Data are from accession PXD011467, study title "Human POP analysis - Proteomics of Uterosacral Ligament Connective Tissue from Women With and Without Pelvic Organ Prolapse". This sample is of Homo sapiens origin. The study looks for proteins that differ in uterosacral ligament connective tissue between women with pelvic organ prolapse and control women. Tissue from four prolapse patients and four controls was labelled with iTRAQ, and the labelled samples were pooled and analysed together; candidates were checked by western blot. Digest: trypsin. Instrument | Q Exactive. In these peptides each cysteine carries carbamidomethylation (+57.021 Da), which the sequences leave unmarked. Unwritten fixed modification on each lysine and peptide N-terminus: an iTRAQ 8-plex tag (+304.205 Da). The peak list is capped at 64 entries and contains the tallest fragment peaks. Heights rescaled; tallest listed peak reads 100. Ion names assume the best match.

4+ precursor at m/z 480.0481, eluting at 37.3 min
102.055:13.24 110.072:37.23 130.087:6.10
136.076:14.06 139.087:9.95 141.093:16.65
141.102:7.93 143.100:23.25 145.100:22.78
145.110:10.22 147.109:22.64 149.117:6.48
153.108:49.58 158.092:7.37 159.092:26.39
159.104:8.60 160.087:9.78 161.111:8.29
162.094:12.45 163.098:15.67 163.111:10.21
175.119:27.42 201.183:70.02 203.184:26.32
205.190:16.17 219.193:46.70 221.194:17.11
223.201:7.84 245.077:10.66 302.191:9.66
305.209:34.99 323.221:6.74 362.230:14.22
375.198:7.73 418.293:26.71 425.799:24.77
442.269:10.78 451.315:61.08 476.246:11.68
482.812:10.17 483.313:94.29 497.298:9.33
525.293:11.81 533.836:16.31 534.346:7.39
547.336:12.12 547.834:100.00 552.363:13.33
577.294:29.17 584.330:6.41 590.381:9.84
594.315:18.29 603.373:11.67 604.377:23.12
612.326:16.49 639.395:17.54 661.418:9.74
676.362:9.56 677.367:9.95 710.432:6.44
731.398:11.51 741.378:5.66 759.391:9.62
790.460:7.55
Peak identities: 451.315 [y1 +K], 552.363 [y2 +T], 639.395 [y3 +S], 710.432 [y4 +A], 418.293 [b1 +L], 425.799 [b2++ +K], 483.313 [b3++ +D], 547.834 [b4++ +E], 604.377 [b5++ +L], 525.293 [y7-H2O++], 790.460 [int KDEL], 102.055 [imm. E], 305.209 [whole tag]
Likeliest peptide: LKDELASTK
Posterior probability: 99%
Mods: only the fixed ones
Elemental formula: C64[13C]21H149N20[15N]3O25
Calculated mass: 1916.1711 Da
Share of listed intensity explained: 35%
Bonds covered: 8 of 8
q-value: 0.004
Species: Homo sapiens
Neutral mass: 1916.163 Da
Residues whose order the peaks leave open: none